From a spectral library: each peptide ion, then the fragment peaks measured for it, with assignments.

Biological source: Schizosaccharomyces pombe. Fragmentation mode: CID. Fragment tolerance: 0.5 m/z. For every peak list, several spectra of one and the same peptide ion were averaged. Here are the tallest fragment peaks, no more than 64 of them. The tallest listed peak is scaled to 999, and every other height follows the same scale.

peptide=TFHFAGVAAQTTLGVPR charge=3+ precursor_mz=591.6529
1) 272.20 = 298 y2
2) 371.30 = 181 y3
3) 403.60 = 83
4) 428.30 = 791 y4
5) 429.40 = 96 y4 13C
6) 442.60 = 73
7) 476.40 = 97
8) 489.70 = 71
9) 497.10 = 95
10) 502.80 = 67
11) 503.30 = 111
12) 515.80 = 79 b10++
13) 534.50 = 107
14) 535.40 = 89
15) 541.40 = 204 y5
16) 548.50 = 105
17) 555.50 = 107
18) 556.60 = 753 y11++
19) 557.10 = 190
20) 560.10 = 100
21) 561.60 = 68
22) 564.40 = 223
23) 565.00 = 179
24) 566.40 = 145 b11++
25) 568.40 = 78
26) 569.40 = 127
27) 571.10 = 153
28) 573.30 = 287
29) 574.00 = 147
30) 579.90 = 999
31) 582.90 = 243
32) 583.70 = 85
33) 607.80 = 121 b12-H2O++
34) 609.80 = 75
35) 616.90 = 153 b12++
36) 624.20 = 71
37) 642.40 = 166 y6
38) 655.80 = 110
39) 659.50 = 99
40) 664.50 = 559 b13-H2O++
41) 673.30 = 656 b13++
42) 673.90 = 184
43) 685.60 = 77 y14-H2O++
44) 689.90 = 82
45) 692.90 = 232 b14-H2O++
46) 702.10 = 424 b14++
47) 702.50 = 201
48) 705.30 = 86
49) 716.00 = 78
50) 734.80 = 75
51) 737.30 = 77
52) 742.50 = 346
53) 743.20 = 170
54) 747.30 = 70
55) 751.50 = 894 b15++
56) 752.60 = 99
57) 754.20 = 75
58) 755.80 = 244
59) 760.40 = 67 b7
60) 761.70 = 277
61) 817.90 = 109
62) 818.80 = 76
63) 831.50 = 74 b8
64) 967.50 = 105
Estimated confidence: 99%

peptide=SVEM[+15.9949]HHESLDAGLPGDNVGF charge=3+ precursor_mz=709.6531
1) 223.10 = 40 y2
2) 270.20 = 21
3) 367.20 = 24
4) 384.30 = 33
5) 438.30 = 22
6) 448.20 = 22
7) 455.30 = 30
8) 466.20 = 124
9) 483.30 = 146
10) 484.30 = 22
11) 523.30 = 67
12) 524.40 = 22
13) 533.70 = 28
14) 540.20 = 28
15) 582.30 = 28
16) 591.40 = 77
17) 614.40 = 24
18) 623.40 = 51
19) 626.80 = 92 b11++
20) 627.50 = 21
21) 629.70 = 25
22) 635.80 = 480 b18+++
23) 637.40 = 21
24) 644.50 = 26
25) 645.30 = 26
26) 646.50 = 96 b12-H2O++
27) 649.00 = 27
28) 653.40 = 27
29) 655.20 = 448 b12++
30) 655.90 = 108
31) 657.00 = 27
32) 661.90 = 23
33) 666.00 = 33
34) 667.10 = 22
35) 670.70 = 80
36) 671.40 = 41
37) 674.10 = 31
38) 674.90 = 24
39) 676.30 = 27
40) 678.50 = 21
41) 680.10 = 151
42) 680.50 = 26
43) 683.10 = 50
44) 683.70 = 21
45) 687.40 = 74
46) 688.40 = 90 y7-NH3
47) 689.50 = 41 y7-NH3 13C
48) 691.60 = 45
49) 692.50 = 29
50) 694.10 = 63
51) 694.60 = 55
52) 697.90 = 236
53) 700.10 = 52
54) 700.60 = 55
55) 760.50 = 31 b14++
56) 846.50 = 54 b16++
57) 903.50 = 192 b17++
58) 944.20 = 32
59) 953.10 = 999 b18++
60) 954.00 = 123
61) 972.70 = 22
62) 975.80 = 26
63) 981.70 = 482 b19++
64) 998.70 = 22
Estimated confidence: 99%

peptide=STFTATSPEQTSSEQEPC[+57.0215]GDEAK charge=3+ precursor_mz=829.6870
1) 388.70 = 127 y7++
2) 508.30 = 61 b5
3) 517.30 = 43 y9++
4) 519.30 = 64 y5
5) 555.40 = 80
6) 573.30 = 72
7) 591.20 = 75 b6-H2O
8) 609.40 = 110 b6
9) 610.00 = 45
10) 625.40 = 73 y11++
11) 660.40 = 91
12) 668.80 = 57 y12++
13) 678.30 = 136 b7-H2O
14) 679.50 = 67
15) 696.30 = 137 b7
16) 719.20 = 92
17) 719.90 = 64
18) 727.90 = 85 b14++
19) 773.80 = 58
20) 776.30 = 603 y7
21) 777.30 = 158 y7 13C
22) 780.40 = 132
23) 783.00 = 136 b15-H2O++
24) 783.80 = 81
25) 790.20 = 60
26) 791.90 = 72 b15++
27) 797.40 = 45
28) 807.50 = 51
29) 812.30 = 183
30) 816.20 = 60
31) 817.80 = 477
32) 820.50 = 68
33) 838.50 = 80
34) 847.50 = 163 b16-H2O++
35) 848.00 = 79
36) 856.50 = 286 b16++
37) 857.40 = 52
38) 886.50 = 71
39) 888.00 = 84
40) 896.60 = 999 y16++
41) 905.40 = 165 y8
42) 906.40 = 65 y8 13C
43) 930.70 = 79
44) 931.70 = 61
45) 940.10 = 700 y17++
46) 973.50 = 43
47) 981.50 = 82 y18-H2O++
48) 990.50 = 255 y18++
49) 990.90 = 123
50) 1016.40 = 115 y9-NH3
51) 1017.50 = 47 y9-NH3 13C
52) 1025.90 = 88
53) 1026.40 = 101 y19++
54) 1033.40 = 56
55) 1050.60 = 56 b10
56) 1076.40 = 152 y20++
57) 1103.50 = 48
58) 1135.40 = 49 b21++
59) 1162.30 = 67
60) 1171.00 = 94 b22++
61) 1238.60 = 47 b12
62) 1437.70 = 45
63) 1711.70 = 103 b16
64) 1712.70 = 64 b16 13C
Estimated confidence: 99%

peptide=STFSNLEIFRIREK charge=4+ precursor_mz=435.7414
1) 143.10 = 12
2) 161.20 = 13
3) 189.10 = 24 b2
4) 318.30 = 10
5) 321.30 = 10
6) 358.50 = 16
7) 360.90 = 14
8) 390.20 = 10
9) 402.20 = 25 y9+++
10) 463.40 = 24
11) 469.10 = 70 y11+++
12) 469.80 = 12
13) 472.60 = 12
14) 481.50 = 200 y7++
15) 482.40 = 50
16) 483.30 = 12
17) 485.40 = 16
18) 501.30 = 19
19) 502.20 = 10
20) 512.30 = 61
21) 512.80 = 19
22) 518.20 = 999 y12+++
23) 519.20 = 81
24) 520.30 = 16
25) 526.20 = 17
26) 537.10 = 55
27) 538.00 = 12
28) 546.00 = 199 y8++
29) 547.00 = 26
30) 549.30 = 20
31) 551.80 = 33 y13+++
32) 555.20 = 37
33) 602.50 = 35 y9++
34) 614.30 = 22
35) 659.60 = 58 y10++
36) 660.60 = 13
37) 685.50 = 12
38) 703.10 = 48 y11++
39) 704.10 = 12
40) 708.70 = 10
Estimated confidence: 99%